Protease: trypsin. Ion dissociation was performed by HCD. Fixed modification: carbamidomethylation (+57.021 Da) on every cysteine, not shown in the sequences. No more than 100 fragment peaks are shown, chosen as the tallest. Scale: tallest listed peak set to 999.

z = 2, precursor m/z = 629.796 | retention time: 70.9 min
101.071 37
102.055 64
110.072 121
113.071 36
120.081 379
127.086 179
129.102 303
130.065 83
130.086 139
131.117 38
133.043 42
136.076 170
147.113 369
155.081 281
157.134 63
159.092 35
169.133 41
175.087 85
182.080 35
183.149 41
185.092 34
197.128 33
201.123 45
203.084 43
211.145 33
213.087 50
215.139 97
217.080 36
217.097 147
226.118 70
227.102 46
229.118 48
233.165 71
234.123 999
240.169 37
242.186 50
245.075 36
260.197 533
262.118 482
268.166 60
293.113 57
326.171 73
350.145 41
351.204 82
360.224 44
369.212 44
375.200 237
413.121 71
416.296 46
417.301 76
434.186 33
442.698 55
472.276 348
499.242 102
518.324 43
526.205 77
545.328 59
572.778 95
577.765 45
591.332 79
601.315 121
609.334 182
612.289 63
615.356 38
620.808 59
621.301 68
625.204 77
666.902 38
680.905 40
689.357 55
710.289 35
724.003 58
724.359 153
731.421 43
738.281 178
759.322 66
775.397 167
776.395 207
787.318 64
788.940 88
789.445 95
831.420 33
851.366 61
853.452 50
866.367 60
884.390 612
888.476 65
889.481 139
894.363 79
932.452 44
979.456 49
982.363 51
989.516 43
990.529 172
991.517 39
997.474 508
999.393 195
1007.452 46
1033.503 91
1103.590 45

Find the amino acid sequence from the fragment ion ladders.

Converting the precursor at m/z 629.796 (2+) to neutral mass gives 1257.577 Da.

For the y series, read from the C-terminus and start from water plus a proton (19.018):
y1 147.113: +128.095 = K
y2 260.197: +113.084 = L/I
y4 472.276: +212.079 = possibly D + P
y5 609.334: +137.058 = H
y6 724.359: +115.025 = D
y7 884.390: +160.031 = C(+57.02)
y8 997.474: +113.084 = L/I
MH+ minus the last y ion: 261.11 = possibly F + N

From the N-terminus, the b series, with one proton (1.007) as its origin:
b2 262.118: +261.111 = possibly F + N
b3 375.200: +113.082 = L/I
b(n) 787.318: +412.118 = a gap of unknown composition
b(n) 999.393: +212.075 = possibly D + P
From the last b ion to the whole peptide (MH+ - H2O): 241.18 = possibly K + L/I

These singly charged ions give only part of the sequence: [261.111 Da]LCDH[212.075 Da]LK. L stands for leucine or isoleucine, which have the same mass.

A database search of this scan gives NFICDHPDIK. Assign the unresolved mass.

NF accounts for the 261.111 gap (calc. 261.111).
PD accounts for the 212.075 gap (calc. 212.080).
The peptide's calculated mass is 1257.581 Da.

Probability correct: 99%
Ion assignments:
234.123  a2
884.390  y7
260.197  y2
997.474  y8
262.118  b2
120.081  F immonium
147.113  y1
472.276  y4
129.102  y1-H2O
375.200  b3
999.393  b8
609.334  y5
724.359  y6
130.086  y1-NH3
110.072  H immonium
499.242  y8²⁺
572.778  y9²⁺
526.205  int. ICDH
326.171  int. PDI
413.121  int. CDH
759.322  a6
787.318  b6
866.367  b7-H2O
982.363  b8-NH3
242.186  y2-H2O
213.087  int. PD
979.456  y8-H2O
229.118  int. DI
201.123  int. DI-CO
133.043  C(cam) immonium
350.145  int. DHP
185.092  int. PD-CO
434.186  y7-NH3²⁺